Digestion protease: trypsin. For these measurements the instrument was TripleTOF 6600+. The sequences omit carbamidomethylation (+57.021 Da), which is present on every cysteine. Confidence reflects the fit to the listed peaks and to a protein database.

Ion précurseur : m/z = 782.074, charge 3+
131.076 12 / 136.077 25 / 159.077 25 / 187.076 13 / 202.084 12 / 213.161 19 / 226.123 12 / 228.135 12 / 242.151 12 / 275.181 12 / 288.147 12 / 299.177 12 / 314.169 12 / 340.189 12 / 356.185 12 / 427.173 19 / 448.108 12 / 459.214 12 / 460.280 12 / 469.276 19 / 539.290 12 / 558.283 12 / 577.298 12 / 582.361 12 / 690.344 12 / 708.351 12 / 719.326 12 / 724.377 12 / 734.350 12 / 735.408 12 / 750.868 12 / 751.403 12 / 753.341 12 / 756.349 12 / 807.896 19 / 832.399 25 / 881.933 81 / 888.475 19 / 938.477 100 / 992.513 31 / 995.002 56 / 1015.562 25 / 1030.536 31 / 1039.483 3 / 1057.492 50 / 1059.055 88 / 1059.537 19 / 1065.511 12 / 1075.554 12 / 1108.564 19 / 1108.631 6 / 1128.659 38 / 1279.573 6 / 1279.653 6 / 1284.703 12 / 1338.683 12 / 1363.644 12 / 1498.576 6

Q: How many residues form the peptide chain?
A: Length: 22 residues.

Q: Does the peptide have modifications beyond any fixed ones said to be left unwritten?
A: No reportable modification.

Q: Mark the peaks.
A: 577.298 y5 | 1057.492 y9 | 750.868 y13++ | 832.399 y14++ | 881.933 y15++ | 938.477 y16++ | 995.002 y17++ | 1030.536 y18++ | 1059.055 y19++ | 1108.564 y20++ | 228.135 b3 | 469.276 b6 | 582.361 b7 | 992.513 b19++ | 1039.483 y9-H2O | 213.161 IV internal | 242.151 GAL internal | 136.077 imm. Y

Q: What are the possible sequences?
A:
1) GAVGALIVYDISKTESYESVSR, probability 99%

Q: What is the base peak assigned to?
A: Ion: y16++. m/z: 938.477. Corresponds to the last 16 residues (IVYDISKTESYESVSR), charge 2+.

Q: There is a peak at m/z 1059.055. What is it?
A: The identity of the m/z 1059.055 peak is y19++: the last 19 residues (GALIVYDISKTESYESVSR), charge 2+.

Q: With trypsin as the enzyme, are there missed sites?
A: Yes, 1: after K13.